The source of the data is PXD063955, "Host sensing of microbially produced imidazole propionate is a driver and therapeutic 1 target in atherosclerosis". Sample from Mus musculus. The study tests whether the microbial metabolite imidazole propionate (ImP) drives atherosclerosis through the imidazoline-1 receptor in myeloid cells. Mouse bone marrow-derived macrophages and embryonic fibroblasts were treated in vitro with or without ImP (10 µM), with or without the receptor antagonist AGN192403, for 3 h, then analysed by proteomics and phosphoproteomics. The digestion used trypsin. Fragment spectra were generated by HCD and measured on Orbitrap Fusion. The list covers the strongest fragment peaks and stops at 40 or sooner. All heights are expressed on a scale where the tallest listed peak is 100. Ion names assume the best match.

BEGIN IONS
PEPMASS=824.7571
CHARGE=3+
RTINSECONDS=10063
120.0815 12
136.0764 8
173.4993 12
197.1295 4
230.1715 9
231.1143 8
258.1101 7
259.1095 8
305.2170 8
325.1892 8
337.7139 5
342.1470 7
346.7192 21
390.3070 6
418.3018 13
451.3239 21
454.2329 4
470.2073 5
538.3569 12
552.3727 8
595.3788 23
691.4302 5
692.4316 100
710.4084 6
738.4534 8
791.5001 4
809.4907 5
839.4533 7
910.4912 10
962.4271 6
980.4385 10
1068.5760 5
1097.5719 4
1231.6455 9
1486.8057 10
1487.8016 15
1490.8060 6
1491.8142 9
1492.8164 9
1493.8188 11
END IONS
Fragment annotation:
  451.3239 y1
  538.3569 y2
  595.3788 y3
  692.4316 y4
  346.7192 y4^2
  791.5001 y5
  980.4385 b10
  337.7139 y4-18^2
  197.1295 b2-18
  962.4271 b10-18
  258.1101 internal QE
  325.1892 internal PVQ
  454.2329 internal PVQE
  120.0815 immonium F
  136.0764 immonium Y
  305.2170 intact tag
Likeliest peptide: ITYGETGGNSPVQEFTVPGSK[+304.2071], probability 90%
Molecular formula: C103[13C]7H171N25[15N]2O37 | Calculated monoisotopic mass: 2471.2505 Da | Mass error: -0.4 ppm | Intensity explained: 56% | Protein: Fibronectin (Fn1, P11276) | Precursor neutral mass: 2471.249 Da